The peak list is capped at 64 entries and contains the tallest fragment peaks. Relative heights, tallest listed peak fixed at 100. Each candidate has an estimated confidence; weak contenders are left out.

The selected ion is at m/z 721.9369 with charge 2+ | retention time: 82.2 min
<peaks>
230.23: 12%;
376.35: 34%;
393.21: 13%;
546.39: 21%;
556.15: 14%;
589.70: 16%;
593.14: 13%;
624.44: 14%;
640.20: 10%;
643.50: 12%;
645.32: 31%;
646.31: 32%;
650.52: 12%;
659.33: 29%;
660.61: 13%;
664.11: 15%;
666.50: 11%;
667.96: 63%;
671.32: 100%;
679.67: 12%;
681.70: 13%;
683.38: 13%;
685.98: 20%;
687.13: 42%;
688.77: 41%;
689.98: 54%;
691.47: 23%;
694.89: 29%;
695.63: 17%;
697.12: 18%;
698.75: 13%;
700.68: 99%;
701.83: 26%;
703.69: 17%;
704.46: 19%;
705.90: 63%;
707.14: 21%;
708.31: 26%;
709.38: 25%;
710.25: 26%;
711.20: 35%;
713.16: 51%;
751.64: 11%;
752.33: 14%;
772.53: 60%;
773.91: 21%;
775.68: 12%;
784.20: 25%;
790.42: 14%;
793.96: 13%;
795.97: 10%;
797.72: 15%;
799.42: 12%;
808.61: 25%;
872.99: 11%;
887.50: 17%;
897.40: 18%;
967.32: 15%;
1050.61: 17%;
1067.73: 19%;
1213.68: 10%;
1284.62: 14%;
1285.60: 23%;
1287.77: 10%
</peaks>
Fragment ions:
671.32  b3
772.53  y4
713.16  precursor-H2O^2+
376.35  y1
659.33  y3
784.20  b4
546.39  y2
1067.73  b6
897.40  b5
1050.61  y6
887.50  y5
556.15  b2
393.21  b1
643.50  a3
Best match: [+229.1629]-YYDILK[+42.0106]K[+229.1629]
Confidence: moderate, 80%
Could also be: [+229.1629]-YYDIIK[+42.0106]K[+229.1629] (very low, 15%)
Observed mass: 1441.859 Da

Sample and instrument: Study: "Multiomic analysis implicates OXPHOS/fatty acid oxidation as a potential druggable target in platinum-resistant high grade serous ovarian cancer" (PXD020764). Derived from Homo sapiens. Conditions of this sample: material: cells; health: high grade serous ovarian cancer; extract: acetyl-lysine peptide enrichment (acetylome); multiplexed conditions: cell line pairs (platinum-sensitive and resistant), carboplatin 8 h, 24 h or vehicle, plus bridge channel. Enzymatic digestion was performed using trypsin. Fragmentation by CID; spectra measured on Orbitrap Fusion. Fragment tolerance: 0.5 m/z.